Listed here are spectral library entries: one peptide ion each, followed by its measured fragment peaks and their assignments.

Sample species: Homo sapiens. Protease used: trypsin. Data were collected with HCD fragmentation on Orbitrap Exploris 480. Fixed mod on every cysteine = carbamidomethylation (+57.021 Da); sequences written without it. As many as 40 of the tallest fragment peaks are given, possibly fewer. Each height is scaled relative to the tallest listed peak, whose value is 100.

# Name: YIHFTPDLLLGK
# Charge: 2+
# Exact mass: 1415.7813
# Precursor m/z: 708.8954
mz 110.071 abund 39 H immonium
mz 129.102 abund 12 y1-H2O
mz 136.075 abund 13 Y immonium
mz 157.133 abund 37
mz 185.128 abund 49
mz 199.107 abund 12 internal TP
mz 204.134 abund 37 y2
mz 227.102 abund 36
mz 249.158 abund 21 a2
mz 285.134 abund 22 internal HF
mz 317.216 abund 28 y3
mz 390.161 abund 28
mz 414.213 abund 55 b3
mz 490.222 abund 24
mz 561.281 abund 12 b4
mz 561.819 abund 11 y10-H2O^2+
mz 562.307 abund 15 y10-NH3^2+
mz 570.823 abund 100 y10^2+
mz 604.284 abund 11
mz 609.621 abund 15
mz 609.953 abund 19
mz 662.330 abund 18 b5
mz 700.358 abund 62
mz 717.355 abund 12
mz 755.465 abund 27 y7
mz 856.510 abund 39 y8
mz 857.526 abund 20
mz 865.898 abund 17
mz 873.458 abund 48
mz 913.923 abund 45
mz 914.425 abund 60
mz 928.493 abund 17
mz 954.394 abund 12
mz 970.972 abund 12
mz 987.496 abund 17 b8
mz 1003.581 abund 53 y9
mz 1103.519 abund 15
mz 1140.632 abund 19 y10
mz 1190.615 abund 18
mz 1240.577 abund 16
END
Certainty: confident

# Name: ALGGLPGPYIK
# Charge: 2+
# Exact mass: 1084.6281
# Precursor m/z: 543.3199
mz 110.071 abund 6
mz 120.080 abund 14
mz 136.075 abund 9 Y immonium
mz 147.113 abund 5 y1
mz 157.133 abund 60 a2
mz 166.086 abund 4
mz 183.148 abund 4
mz 185.128 abund 22 b2
mz 215.138 abund 5
mz 225.196 abund 5
mz 228.133 abund 10 internal LGG
mz 230.113 abund 5
mz 251.102 abund 31
mz 253.192 abund 5
mz 271.175 abund 6 a4
mz 297.193 abund 5
mz 299.170 abund 21 b4
mz 313.223 abund 5
mz 337.696 abund 7 y6^2+
mz 367.235 abund 4
mz 382.186 abund 4
mz 384.260 abund 18 a5
mz 387.198 abund 5
mz 403.681 abund 9
mz 412.253 abund 4 b5
mz 415.196 abund 9 internal PGPY
mz 500.287 abund 6
mz 520.310 abund 7 y4
mz 528.282 abund 12 internal PGPYI
mz 529.295 abund 4
mz 577.333 abund 6 y5
mz 640.274 abund 4
mz 641.273 abund 4
mz 671.419 abund 17
mz 674.385 abund 100 y6
mz 713.427 abund 5
mz 742.455 abund 25
mz 806.350 abund 13
mz 844.494 abund 7 y8
mz 901.511 abund 70 y9
END
Certainty: confident

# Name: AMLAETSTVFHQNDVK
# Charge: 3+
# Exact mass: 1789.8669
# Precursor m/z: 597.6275
mz 110.071 abund 7 H immonium
mz 120.080 abund 21 F immonium
mz 127.086 abund 64
mz 129.102 abund 40 y1-H2O
mz 130.087 abund 11 y1-NH3
mz 133.043 abund 11
mz 136.076 abund 14
mz 147.113 abund 18 y1
mz 157.133 abund 12
mz 175.089 abund 46 a2
mz 185.128 abund 11
mz 202.083 abund 10
mz 203.084 abund 43 b2
mz 226.117 abund 12
mz 242.114 abund 15
mz 246.180 abund 22 y2
mz 253.093 abund 9
mz 270.108 abund 21
mz 287.135 abund 13
mz 316.167 abund 10 b3
mz 531.604 abund 8
mz 546.233 abund 8
mz 576.820 abund 9
mz 587.795 abund 10 y10^2+
mz 638.321 abund 16 y11^2+
mz 656.364 abund 11
mz 702.843 abund 21 y12^2+
mz 722.443 abund 26
mz 738.358 abund 35 y13^2+
mz 769.447 abund 11
mz 794.902 abund 15 y14^2+
mz 802.326 abund 9
mz 829.446 abund 8
mz 851.504 abund 11
mz 858.355 abund 10
mz 859.347 abund 8
mz 887.430 abund 24 y7
mz 908.504 abund 100
mz 997.560 abund 13
mz 1068.601 abund 13
END
Certainty: confident